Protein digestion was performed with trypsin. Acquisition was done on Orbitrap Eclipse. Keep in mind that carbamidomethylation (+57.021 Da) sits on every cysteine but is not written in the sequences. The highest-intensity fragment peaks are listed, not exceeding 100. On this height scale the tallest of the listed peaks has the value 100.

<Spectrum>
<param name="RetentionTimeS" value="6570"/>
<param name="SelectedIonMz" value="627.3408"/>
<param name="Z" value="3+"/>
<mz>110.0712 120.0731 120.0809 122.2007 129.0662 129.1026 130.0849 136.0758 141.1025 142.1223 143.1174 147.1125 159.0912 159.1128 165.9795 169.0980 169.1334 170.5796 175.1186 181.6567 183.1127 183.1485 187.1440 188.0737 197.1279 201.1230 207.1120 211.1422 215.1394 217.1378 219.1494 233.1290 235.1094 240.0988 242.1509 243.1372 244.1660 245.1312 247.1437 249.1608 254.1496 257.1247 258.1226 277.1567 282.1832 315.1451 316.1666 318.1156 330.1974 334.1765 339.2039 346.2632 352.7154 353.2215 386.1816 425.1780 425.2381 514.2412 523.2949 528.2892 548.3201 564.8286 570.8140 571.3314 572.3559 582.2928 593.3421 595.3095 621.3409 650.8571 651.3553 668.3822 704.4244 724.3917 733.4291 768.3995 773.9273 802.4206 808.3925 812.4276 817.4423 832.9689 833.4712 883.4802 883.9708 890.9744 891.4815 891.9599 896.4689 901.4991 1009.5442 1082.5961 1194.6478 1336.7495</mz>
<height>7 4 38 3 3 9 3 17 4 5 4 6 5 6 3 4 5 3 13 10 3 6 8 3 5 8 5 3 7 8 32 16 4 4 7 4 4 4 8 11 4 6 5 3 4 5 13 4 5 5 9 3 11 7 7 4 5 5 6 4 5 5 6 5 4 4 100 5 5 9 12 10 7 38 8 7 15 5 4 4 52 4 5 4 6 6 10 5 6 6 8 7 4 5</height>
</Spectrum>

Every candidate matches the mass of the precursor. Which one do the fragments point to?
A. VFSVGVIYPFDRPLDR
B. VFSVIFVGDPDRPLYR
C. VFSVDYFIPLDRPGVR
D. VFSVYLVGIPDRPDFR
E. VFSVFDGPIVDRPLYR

VFSVFDGPIVDRPLYR, labeled E. Match counts for b and y ions: 7 for A, 10 for B, 7 for C, 7 for D and 13 for E.

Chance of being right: 99%
What each peak is: y1 at 175.1186; y4 at 548.3201; y5 at 704.4244; y5++ at 352.7154; y9++ at 564.8286; y10++ at 593.3421; y11++ at 650.8571; y12++ at 724.3917; y13++ at 773.9273; y14++ at 817.4423; y15++ at 890.9744; b2 at 247.1437; b3 at 334.1765; y6-NH3 at 802.4206; y7-NH3 at 901.4991; b3-H2O at 316.1666; a2 at 219.1494; precursor-H2O+++ at 621.3409; internal-FS-CO at 207.1120; internal-FS at 235.1094; internal-LY-CO at 249.1608; internal-LY at 277.1567; internal-PIVD at 425.2381; immonium F at 120.0809; immonium Y at 136.0758; y11++ isotope at 651.3553; y15++ isotope at 891.4815